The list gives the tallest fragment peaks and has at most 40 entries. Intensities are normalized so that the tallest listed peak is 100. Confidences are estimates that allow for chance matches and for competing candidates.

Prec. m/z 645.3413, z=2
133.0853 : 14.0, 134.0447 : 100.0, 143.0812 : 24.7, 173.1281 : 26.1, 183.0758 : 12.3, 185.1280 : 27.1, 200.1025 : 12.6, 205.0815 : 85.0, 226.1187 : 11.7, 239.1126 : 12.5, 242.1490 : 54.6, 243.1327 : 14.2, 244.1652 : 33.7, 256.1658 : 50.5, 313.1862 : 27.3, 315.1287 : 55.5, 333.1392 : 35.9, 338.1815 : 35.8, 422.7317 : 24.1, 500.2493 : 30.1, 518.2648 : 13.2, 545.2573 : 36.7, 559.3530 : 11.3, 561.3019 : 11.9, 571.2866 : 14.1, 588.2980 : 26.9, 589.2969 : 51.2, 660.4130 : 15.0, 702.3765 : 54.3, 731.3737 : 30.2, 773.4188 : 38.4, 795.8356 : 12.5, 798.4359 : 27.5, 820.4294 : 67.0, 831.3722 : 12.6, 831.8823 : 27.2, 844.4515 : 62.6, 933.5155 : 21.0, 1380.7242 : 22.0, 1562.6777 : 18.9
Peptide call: AALEGFLAALQAD, firm
Formula: C58H92N14O19; Theoretical neutral mass: 1288.6663 Da; Mass error: +1.3 ppm; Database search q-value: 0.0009; Source protein: Amyloid beta precursor like protein 1 (APLP1, P51693); Residues: 390-402; Protein's organism: Homo sapiens; Neutral mass: 1288.668 Da; Order not fixed by the main ion series: E4-F6
Labelled peaks: y_1 134.0447, y_2 205.0815, b_9 844.4515, y_3-H2O 315.1287, int. LQ 242.1490, b_7 702.3765, b_6 589.2969, b_3 256.1658, b_8 773.4188, y_3 333.1392, int. ALQ 313.1862, int. AL 185.1280, y_6 588.2980, b_2 143.0812, int. LE 243.1327, b_6-H2O 571.2866, int. QA 200.1025, a_6 561.3019

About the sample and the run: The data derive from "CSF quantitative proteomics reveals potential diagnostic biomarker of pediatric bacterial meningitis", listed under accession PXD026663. Sample organism: Homo sapiens. Sample details: material: cerebrospinal fluid. The digestion used trypsin. MS/MS acquired on Q Exactive. Fragment peaks have been charge-reduced to 1+ wherever their charge could be determined.